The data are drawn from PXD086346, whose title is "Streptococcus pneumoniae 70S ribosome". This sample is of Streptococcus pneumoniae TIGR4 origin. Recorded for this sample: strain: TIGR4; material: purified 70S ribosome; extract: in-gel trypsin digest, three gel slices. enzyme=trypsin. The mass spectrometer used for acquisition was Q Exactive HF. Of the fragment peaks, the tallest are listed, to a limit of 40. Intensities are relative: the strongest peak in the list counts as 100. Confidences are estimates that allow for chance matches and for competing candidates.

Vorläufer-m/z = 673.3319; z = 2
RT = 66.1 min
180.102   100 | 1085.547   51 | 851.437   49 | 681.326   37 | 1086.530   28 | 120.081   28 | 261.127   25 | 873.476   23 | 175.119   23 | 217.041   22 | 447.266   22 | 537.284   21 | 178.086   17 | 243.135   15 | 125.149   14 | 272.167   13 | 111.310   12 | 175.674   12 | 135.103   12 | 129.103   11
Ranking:
- IM[+15.9949]SFGLGSFSQR - fairly high
Formula: C59H92N16O18S; Calculated mass: 1344.6496 Da; Precursor mass error: -0.3 ppm; Share of listed intensity explained: 44%; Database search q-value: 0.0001; Source protein: Cof family protein (SP_1997, A0A0H2URU0); Residues: 114-125; Observed mass: 1344.649 Da; Order taken from the database: I1-M2, S3-F4, G5-L6, G7-S8, F9-Q11
Ion assignments: 120.081 [F immonium]; 175.119 [y1+]; 261.127 [b2+]; 537.284 [y4+]; 681.326 [y6+]; 851.437 [y8+]; 1085.547 [y10+]